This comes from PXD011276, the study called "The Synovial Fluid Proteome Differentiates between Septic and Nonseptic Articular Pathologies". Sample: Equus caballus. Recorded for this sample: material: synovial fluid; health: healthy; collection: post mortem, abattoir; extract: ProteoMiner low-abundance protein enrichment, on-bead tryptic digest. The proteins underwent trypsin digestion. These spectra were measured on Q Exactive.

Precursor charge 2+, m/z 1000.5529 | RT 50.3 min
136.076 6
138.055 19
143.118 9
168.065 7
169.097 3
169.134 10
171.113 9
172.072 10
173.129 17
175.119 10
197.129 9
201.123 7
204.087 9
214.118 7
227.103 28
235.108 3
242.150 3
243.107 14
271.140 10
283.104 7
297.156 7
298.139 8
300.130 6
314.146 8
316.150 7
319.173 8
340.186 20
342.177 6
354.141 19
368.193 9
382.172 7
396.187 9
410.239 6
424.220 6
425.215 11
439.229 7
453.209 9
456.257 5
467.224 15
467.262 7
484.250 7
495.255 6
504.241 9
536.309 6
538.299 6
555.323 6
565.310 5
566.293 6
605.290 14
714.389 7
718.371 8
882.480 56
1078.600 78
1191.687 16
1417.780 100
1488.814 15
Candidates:
* GIVNGAAPELPVPAGGPALGSR (90%)
Formula: C88H146N26O27
Precursor mass error: +3.1 ppm
Share of listed intensity explained: 66%
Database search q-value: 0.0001
Protein match: Vacuolar proton pump subunit B (ATP6V1B2, F6Y4J0)
Residues: 8-29
Species: Equus caballus
Residues the ladder does not order: G1-I2, V3-A6, P8-E9, P11-V12, P13-A14, G15-L19, G20-S21
Labelled peaks:
m/z 175.119: y1 +R
m/z 319.173: y3 +GS
m/z 714.389: y8
m/z 882.480: y10 +PA
m/z 1078.600: y12 +PV
m/z 1191.687: y13 +L
m/z 1417.780: y15 +PE
m/z 1488.814: y16 +A
m/z 171.113: b2 +GI
m/z 424.220: b5-NH3
m/z 495.255: b6-NH3
m/z 565.310: b7-H2O
m/z 566.293: b7-NH3
m/z 143.118: a2
m/z 169.097: int. AP
m/z 169.134: int. PV-CO
m/z 172.072: int. NG
m/z 197.129: int. PV
m/z 214.118: int. VN
m/z 227.103: int. PE
m/z 242.150: int. ALG
m/z 243.107: int. NGA
m/z 271.140: int. VNG
m/z 297.156: int. GAAP
m/z 298.139: int. APE
m/z 314.146: int. NGAA
m/z 340.186: int. PEL
m/z 342.177: int. VNGA
m/z 536.309: int. PELPV
Likely interfering peptide: TVDFTQDSNYLLTGGQDK (2+, m/z 1001.48): b2 201.123, b3 316.150, y5 504.241, y6 605.290, y7 718.371